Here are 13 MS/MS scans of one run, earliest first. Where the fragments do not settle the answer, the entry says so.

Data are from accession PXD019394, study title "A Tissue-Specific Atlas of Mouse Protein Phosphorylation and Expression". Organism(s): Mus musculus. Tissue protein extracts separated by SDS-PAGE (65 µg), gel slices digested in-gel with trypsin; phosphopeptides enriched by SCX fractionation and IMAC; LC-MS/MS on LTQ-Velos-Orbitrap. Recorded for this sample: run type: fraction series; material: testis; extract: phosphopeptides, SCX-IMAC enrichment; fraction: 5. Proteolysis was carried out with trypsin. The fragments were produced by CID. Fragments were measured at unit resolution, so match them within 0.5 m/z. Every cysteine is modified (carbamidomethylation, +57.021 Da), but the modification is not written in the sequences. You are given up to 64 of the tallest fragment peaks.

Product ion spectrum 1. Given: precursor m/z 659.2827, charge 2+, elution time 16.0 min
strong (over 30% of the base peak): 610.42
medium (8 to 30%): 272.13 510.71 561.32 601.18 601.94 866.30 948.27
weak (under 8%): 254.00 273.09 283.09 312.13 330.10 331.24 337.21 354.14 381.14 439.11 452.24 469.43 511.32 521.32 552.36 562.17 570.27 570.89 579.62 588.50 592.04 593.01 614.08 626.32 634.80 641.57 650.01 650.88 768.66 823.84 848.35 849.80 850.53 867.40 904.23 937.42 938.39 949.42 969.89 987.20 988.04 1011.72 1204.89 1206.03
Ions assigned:
* 272.13 = y2
* 866.30 = y7
* 937.42 = y8
* 452.24 = b4
* 570.27 = y5-H3PO4
* 848.35 = y7-H2O
* 510.71 = y9-H3PO4 2+
* 283.09 = b3-H3PO4
* 354.14 = b4-H3PO4
* 552.36 = b6-H3PO4
* 948.27 = b9-H3PO4
* 610.42 = precursor-H3PO4 2+
* 867.40 = y7 M+1
* 938.39 = y8 M+1
* 949.42 = b9-H3PO4 M+1
Proposed sequence: AQT[Phospho]APTKTS[Phospho]PR
ID confidence: 95%

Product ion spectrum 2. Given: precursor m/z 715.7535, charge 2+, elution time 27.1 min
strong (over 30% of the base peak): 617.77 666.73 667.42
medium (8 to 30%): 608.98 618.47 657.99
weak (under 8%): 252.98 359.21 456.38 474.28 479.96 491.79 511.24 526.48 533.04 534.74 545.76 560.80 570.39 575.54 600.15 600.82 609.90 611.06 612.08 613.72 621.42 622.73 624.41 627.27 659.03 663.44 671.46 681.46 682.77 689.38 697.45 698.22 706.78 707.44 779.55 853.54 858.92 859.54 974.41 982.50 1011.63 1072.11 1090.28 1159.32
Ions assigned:
* 359.21 = y3
* 474.28 = y4
* 611.06 = y5
* 853.54 = y7
* 982.50 = y8
* 575.54 = y9 2+
* 1072.11 = b9
* 526.48 = y9-H3PO4 2+
* 608.98 = b6-H3PO4
* 974.41 = b9-H3PO4
* 666.73 = precursor-H3PO4 2+
* 706.78 = precursor-H2O 2+
* 609.90 = b6-H3PO4 M+1
Proposed sequence: GGS[Phospho]S[Phospho]EELHDSPR
ID confidence: 99%

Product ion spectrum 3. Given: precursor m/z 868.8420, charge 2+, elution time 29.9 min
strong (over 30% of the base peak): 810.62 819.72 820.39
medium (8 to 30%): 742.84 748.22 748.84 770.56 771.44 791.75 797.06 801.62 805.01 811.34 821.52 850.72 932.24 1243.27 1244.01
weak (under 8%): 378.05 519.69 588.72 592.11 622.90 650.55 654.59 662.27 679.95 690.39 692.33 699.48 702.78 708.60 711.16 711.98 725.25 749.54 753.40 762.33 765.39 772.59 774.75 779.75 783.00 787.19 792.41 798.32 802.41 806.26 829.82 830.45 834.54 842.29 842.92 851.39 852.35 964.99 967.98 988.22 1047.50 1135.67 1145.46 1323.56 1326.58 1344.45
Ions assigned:
* 932.24 = y7
* 1243.27 = y10
* 748.22 = y12 2+
* 791.75 = y13 2+
* 805.01 = b8
* 1145.46 = y10-H3PO4
* 1326.58 = y11-H3PO4
* 742.84 = y13-H3PO4 2+
* 592.11 = b7-H3PO4
* 787.19 = b8-H2O
* 819.72 = precursor-H3PO4 2+
Proposed sequence: GPSAT[Phospho]PVDCS[Phospho]LCGKK
ID confidence: 85%
Other contenders: GPS[Phospho]ATPVDCS[Phospho]LCGKK - 10%

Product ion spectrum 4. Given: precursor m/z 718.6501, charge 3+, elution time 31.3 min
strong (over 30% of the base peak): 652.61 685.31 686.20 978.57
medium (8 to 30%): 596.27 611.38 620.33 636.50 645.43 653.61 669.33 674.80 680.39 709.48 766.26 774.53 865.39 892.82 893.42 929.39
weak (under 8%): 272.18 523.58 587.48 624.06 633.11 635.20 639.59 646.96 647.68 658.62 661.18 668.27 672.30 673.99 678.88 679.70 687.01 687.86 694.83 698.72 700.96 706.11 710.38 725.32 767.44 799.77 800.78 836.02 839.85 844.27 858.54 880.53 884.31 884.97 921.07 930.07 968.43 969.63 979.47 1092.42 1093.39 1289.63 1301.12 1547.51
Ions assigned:
* 272.18 = y2
* 709.48 = y6
* 766.26 = y7
* 865.39 = y8
* 774.53 = y14 2+
* 978.57 = y18 2+
* 1289.63 = b12
* 645.43 = b12 2+
* 694.83 = b13 2+
* 635.20 = y5-NH3
* 611.38 = y6-H3PO4
* 668.27 = y7-H3PO4
* 725.32 = y14-H3PO4 2+
* 636.50 = b12-H2O 2+
* 674.80 = b14-H3PO4 2+
* 892.82 = b18-H3PO4 2+
* 620.33 = y17 3+ or y18-H3PO4 3+
* 929.39 = b9-H2O or y18-H3PO4 2+
* 686.20 = precursor-H3PO4 3+
* 710.38 = y6 M+1
Proposed sequence: TPPSGS[Phospho]PSRDQVVGGNVS[Phospho]PR
ID confidence: 55%
Other contenders: TPPS[Phospho]GSPSRDQVVGGNVS[Phospho]PR - 45%

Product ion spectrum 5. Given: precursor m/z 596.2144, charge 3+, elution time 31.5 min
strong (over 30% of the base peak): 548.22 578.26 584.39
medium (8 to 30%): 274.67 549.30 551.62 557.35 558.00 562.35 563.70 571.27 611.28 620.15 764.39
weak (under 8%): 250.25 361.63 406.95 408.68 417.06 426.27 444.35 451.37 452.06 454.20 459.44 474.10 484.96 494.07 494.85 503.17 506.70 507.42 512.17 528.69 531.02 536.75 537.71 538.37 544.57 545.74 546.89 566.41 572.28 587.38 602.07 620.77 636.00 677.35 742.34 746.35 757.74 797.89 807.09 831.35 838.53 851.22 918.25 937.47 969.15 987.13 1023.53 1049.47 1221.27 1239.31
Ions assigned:
* 451.37 = y3
* 548.22 = y4
* 274.67 = y4 2+
* 677.35 = y5
* 764.39 = y6
* 851.22 = y7
* 426.27 = y7 2+
* 512.17 = b9 2+
* 1239.31 = b11
* 746.35 = y6-H2O
* 557.35 = b5-H3PO4
* 918.25 = b8-H2O
* 506.70 = b10-H3PO4 2+
* 571.27 = b11-H3PO4 2+
* 611.28 = b11-H2O 2+
* 558.00 = y10-H2O 2+ or y10-NH3 2+
* 620.15 = b11 2+ or b12-H3PO4 2+
* 563.70 = precursor-H3PO4 3+
* 549.30 = y4 M+1
Proposed sequence: ERS[Phospho]DSGGS[Phospho]SSEPFER
ID confidence: 35%
Other contenders: ERS[Phospho]DS[Phospho]GGSSSEPFER - 25%; ERSDS[Phospho]GGS[Phospho]SSEPFER - 25%; ERS[Phospho]DSGGSS[Phospho]SEPFER - 5%

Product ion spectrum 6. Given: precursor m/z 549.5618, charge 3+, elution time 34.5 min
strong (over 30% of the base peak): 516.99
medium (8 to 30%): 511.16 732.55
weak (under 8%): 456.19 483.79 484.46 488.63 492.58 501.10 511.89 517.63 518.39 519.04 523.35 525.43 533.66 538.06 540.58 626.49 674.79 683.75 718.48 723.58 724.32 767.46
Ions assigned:
* 767.46 = y12 2+
* 674.79 = y11-H3PO4 2+
* 718.48 = y12-H3PO4 2+
* 516.99 = precursor-H3PO4 3+
Proposed sequence: ISDS[Phospho]ES[Phospho]EELPKPR
ID confidence: 40%
Other contenders: IS[Phospho]DSES[Phospho]EELPKPR - 40%; IS[Phospho]DS[Phospho]ESEELPKPR - 5%

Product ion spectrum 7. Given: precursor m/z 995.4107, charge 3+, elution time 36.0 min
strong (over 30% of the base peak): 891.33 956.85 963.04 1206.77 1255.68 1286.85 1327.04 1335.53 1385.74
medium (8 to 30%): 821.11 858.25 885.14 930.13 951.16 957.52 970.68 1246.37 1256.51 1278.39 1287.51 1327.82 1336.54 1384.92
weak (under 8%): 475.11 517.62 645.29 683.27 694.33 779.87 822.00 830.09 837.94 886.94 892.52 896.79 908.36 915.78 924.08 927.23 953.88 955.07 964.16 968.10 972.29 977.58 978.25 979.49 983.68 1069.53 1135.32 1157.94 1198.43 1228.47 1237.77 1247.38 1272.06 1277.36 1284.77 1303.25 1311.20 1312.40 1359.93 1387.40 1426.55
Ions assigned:
* 779.87 = y15 2+
* 886.94 = y17 2+
* 930.13 = y18 2+
* 1335.53 = y24 2+
* 1384.92 = y25 2+
* 957.52 = y26 3+
* 1426.55 = b12
* 1312.40 = b24 2+
* 837.94 = y17-H3PO4 2+
* 1157.94 = y22-H3PO4 2+
* 1286.85 = y24-H3PO4 2+
* 858.25 = y24-H3PO4 3+
* 683.27 = b6-H2O
* 978.25 = b8-H2O
* 1246.37 = b22-H2O 2+ or y23-H2O 2+
* 1255.68 = y23 2+ or b22 2+
* 963.04 = precursor-H3PO4 3+
Proposed sequence: NTVCPEQS[Phospho]ESLTGDS[Phospho]GEEETKAGGITK
ID confidence: 30%
Other contenders: NTVCPEQS[Phospho]ESLTGDSGEEETKAGGIT[Phospho]K - 20%; NTVCPEQSES[Phospho]LTGDS[Phospho]GEEETKAGGITK - 15%; NTVCPEQS[Phospho]ESLTGDSGEEET[Phospho]KAGGITK - 10%; other - 25%

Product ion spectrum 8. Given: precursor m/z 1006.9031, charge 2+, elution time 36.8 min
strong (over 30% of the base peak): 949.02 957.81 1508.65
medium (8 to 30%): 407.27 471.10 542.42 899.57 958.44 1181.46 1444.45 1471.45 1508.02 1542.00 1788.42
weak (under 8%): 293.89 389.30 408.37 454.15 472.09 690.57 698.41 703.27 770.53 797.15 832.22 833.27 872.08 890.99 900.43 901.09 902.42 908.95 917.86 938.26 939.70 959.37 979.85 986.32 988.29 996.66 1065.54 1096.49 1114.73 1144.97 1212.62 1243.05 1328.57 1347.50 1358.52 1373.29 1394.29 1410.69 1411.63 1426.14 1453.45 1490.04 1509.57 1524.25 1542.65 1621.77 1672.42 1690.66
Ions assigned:
* 471.10 = y4
* 542.42 = y5
* 770.53 = y7
* 899.57 = y8
* 1181.46 = y10
* 1508.65 = y13
* 1788.42 = y15
* 703.27 = b6
* 1358.52 = b11
* 1471.45 = b12
* 1542.65 = b13
* 454.15 = y4-NH3
* 1212.62 = y11-H3PO4
* 1410.69 = y13-H3PO4
* 1690.66 = y15-H3PO4
* 407.27 = b4-H3PO4
* 1373.29 = b12-H3PO4
* 1453.45 = b12-H2O
* 1444.45 = b13-H3PO4
* 957.81 = precursor-H3PO4 2+
* 408.37 = b4-H3PO4 M+1
* 472.09 = y4 M+1
* 900.43 = y8 M+1
* 1509.57 = y13 M+1
Proposed sequence: HSS[Phospho]LPTES[Phospho]DEDIAPAQR
ID confidence: 70%
Other contenders: HS[Phospho]SLPTES[Phospho]DEDIAPAQR - 30%

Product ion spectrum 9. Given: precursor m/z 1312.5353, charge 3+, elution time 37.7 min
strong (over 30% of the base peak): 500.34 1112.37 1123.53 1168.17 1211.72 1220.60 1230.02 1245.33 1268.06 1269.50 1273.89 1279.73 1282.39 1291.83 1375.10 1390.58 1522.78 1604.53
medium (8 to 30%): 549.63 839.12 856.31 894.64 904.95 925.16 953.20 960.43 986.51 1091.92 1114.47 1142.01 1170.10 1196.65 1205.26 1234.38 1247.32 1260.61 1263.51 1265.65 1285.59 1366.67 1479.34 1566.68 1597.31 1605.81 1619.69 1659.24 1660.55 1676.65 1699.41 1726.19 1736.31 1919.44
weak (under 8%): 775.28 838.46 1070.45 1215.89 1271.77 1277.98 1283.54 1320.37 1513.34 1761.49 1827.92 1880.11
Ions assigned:
* 500.34 = y4
* 1566.68 = y13
* 904.95 = y15 2+
* 1170.10 = y20 2+
* 1234.38 = y21 2+
* 1375.10 = y24 2+
* 1604.53 = y28 2+
* 1070.45 = y28 3+
* 1726.19 = y30 2+
* 1761.49 = y31 2+
* 856.31 = b8
* 1285.59 = y11-NH3
* 1676.65 = y14-H2O
* 1390.58 = y25-H3PO4 2+
* 1619.69 = y29-H3PO4 2+
* 838.46 = b8-H2O
* 960.43 = y25 3+ or y16-H2O 2+
* 1269.50 = b23 2+ or y23-H3PO4 2+
* 1279.73 = precursor-H3PO4 3+
Proposed sequence: QADVADQQTTELPAENGETENQS[Phospho]PASEEEKEAKS[Phospho]D
ID confidence: 40%
Other contenders: QADVADQQTTELPAENGETENQS[Phospho]PAS[Phospho]EEEKEAKSD - 30%; QADVADQQTTELPAENGETENQSPAS[Phospho]EEEKEAKS[Phospho]D - 20%; other - 10%

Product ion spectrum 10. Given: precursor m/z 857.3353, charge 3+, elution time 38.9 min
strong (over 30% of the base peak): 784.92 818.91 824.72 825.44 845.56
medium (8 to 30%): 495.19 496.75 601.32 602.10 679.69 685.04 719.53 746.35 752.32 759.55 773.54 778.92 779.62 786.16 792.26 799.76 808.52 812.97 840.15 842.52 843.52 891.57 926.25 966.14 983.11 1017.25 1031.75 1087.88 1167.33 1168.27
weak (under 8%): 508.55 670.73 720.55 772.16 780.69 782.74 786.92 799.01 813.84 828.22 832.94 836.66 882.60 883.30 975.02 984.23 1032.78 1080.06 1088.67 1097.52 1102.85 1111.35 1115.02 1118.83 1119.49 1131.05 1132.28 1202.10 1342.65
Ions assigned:
* 601.32 = y10 2+
* 778.92 = y13 2+
* 975.02 = y16 2+
* 1031.75 = y17 2+
* 784.92 = y19 3+
* 719.53 = y12-H2O 2+
* 966.14 = y16-H2O 2+
* 983.11 = y17-H3PO4 2+
* 772.16 = b6-NH3
* 1017.25 = b9-H3PO4
* 799.01 = b14-H3PO4 2+
* 1111.35 = b19-H2O 2+
* 685.04 = y11 2+ or b12-H3PO4 2+
* 842.52 = b15-H3PO4 2+ or y15-H3PO4 2+
* 891.57 = y15 2+ or b15 2+
* 824.72 = precursor-H3PO4 3+
Proposed sequence: SMCENS[Phospho]PQTSS[Phospho]PDLSSEELRR
ID confidence: 80%
Other contenders: SMCENS[Phospho]PQTS[Phospho]SPDLSSEELRR - 5%; other - 15%

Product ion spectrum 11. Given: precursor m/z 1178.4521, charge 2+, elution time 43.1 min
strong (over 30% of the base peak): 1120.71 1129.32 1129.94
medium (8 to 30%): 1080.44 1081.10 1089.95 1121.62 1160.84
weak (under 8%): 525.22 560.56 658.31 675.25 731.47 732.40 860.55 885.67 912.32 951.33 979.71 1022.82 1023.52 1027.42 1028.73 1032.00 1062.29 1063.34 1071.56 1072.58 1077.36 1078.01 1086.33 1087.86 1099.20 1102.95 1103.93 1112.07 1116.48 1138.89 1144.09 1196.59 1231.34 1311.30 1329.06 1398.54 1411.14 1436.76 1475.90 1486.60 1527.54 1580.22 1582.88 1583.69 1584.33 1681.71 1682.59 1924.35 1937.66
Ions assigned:
* 731.47 = y6
* 1681.71 = y14
* 1077.36 = y18 2+
* 1120.71 = y19 2+
* 675.25 = b6
* 1583.69 = y14-H3PO4
* 1028.73 = y18-H3PO4 2+
* 1112.07 = y19-H2O 2+
* 658.31 = b6-NH3
* 1398.54 = b13-H3PO4
* 1527.54 = b14-H3PO4
* 1129.94 = precursor-H3PO4 2+
* 732.40 = y6 M+1
Proposed sequence: DSGNWDTSGS[Phospho]ELS[Phospho]EGELEKR
ID confidence: 75%
Other contenders: DSGNWDTS[Phospho]GSELS[Phospho]EGELEKR - 15%

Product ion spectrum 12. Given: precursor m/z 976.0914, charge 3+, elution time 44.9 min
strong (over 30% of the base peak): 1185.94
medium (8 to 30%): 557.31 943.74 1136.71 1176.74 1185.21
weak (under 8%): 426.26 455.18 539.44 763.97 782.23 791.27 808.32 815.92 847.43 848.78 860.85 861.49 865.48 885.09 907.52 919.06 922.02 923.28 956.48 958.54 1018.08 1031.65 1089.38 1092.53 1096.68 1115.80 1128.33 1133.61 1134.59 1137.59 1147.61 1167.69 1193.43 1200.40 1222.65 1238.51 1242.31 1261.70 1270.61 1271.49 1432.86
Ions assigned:
* 1133.61 = y10
* 1031.65 = y17 2+
* 1185.94 = y20 2+
* 1242.31 = y21 2+
* 1270.61 = y22 2+
* 557.31 = b6
* 1176.74 = y20-H2O 2+
* 1261.70 = y22-H2O 2+
* 426.26 = b5-H2O
* 848.78 = b16-H3PO4 2+
* 1136.71 = y20-H3PO4 2+ or y19 2+
* 943.74 = precursor-H3PO4 3+
* 1134.59 = y10 M+1
Proposed sequence: TGDLGIPPNPEDRS[Phospho]PS[Phospho]PEPIYNSEGK
ID confidence: 85%
Other contenders: other - 15%

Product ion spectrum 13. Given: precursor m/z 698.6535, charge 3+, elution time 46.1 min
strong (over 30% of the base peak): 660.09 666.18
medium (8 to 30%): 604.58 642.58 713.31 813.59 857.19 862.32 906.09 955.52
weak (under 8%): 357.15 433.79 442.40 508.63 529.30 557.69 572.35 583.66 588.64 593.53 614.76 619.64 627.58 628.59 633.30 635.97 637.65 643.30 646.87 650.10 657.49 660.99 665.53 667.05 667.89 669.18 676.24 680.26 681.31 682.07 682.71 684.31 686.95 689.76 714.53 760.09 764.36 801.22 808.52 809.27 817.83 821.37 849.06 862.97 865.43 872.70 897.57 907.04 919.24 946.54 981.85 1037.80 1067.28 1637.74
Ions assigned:
* 529.30 = y5
* 713.31 = y7
* 357.15 = y7 2+
* 862.32 = y15 2+
* 906.09 = y16 2+
* 604.58 = y16 3+
* 955.52 = y17 2+
* 857.19 = y16-H3PO4 2+
* 821.37 = b8-H3PO4
* 642.58 = b12-H3PO4 2+ or y18-H3PO4 3+
* 813.59 = y15-H3PO4 2+ or y14 2+
* 666.18 = precursor-H3PO4 3+
Proposed sequence: AIVSPFHS[Phospho]PPST[Phospho]PSSPGIR
ID confidence: 60%
Other contenders: AIVSPFHS[Phospho]PPS[Phospho]TPSSPGIR - 30%